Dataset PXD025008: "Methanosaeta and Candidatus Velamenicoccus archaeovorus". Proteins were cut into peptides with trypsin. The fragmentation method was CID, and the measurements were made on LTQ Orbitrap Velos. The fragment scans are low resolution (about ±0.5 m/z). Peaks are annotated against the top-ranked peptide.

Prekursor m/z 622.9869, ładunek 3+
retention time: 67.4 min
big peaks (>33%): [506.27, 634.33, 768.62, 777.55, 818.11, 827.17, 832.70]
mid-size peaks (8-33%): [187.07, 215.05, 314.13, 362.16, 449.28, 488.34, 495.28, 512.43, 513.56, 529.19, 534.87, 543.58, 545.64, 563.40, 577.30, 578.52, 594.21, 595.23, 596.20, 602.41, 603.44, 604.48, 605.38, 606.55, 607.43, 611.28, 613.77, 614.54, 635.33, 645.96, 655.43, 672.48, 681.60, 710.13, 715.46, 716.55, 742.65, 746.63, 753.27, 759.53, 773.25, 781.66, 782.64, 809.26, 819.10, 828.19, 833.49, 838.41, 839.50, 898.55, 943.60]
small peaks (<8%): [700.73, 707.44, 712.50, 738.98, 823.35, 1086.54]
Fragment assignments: 362.16 is y4; 449.28 is y5 +S; 506.27 is y6 +G; 577.30 is y7 +A; 634.33 is y8 +G; 838.41 is y10 +GF; 563.40 is y13 2+ +VGM; 777.55 is y17 2+; 827.17 is y18 2+ +V; 314.13 is b3 +TIV; 655.43 is b6 +PLM; 898.55 is b9 +SVG; 1086.54 is b11 +MG; 645.96 is b13 2+ +FG; 681.60 is b14 2+ +A; 710.13 is b15 2+ +G; 832.70 is b18 2+ +SGT; 768.62 is y17-H2O 2+; 818.11 is y18-H2O 2+; 534.87 is b11-H2O 2+; 700.73 is b15-H2O 2+; 187.07 is y2-NH3 or a2; 672.48 is y15 2+ or b14-H2O 2+; 635.33 is y8 iso1; 839.50 is y10 iso1
Best candidate: TIVPLMSVGMGFGAGSGTGK, probability 0.99
Modifications: none | Monoisotopic mass: 1865.9379 Da | Precursor mass error: +0.5 ppm | Intensity explained: 56% | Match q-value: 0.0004 | Residues whose order the peaks leave open: T1-I2, P4-M6, V8-G9, G17-T18, G19-K20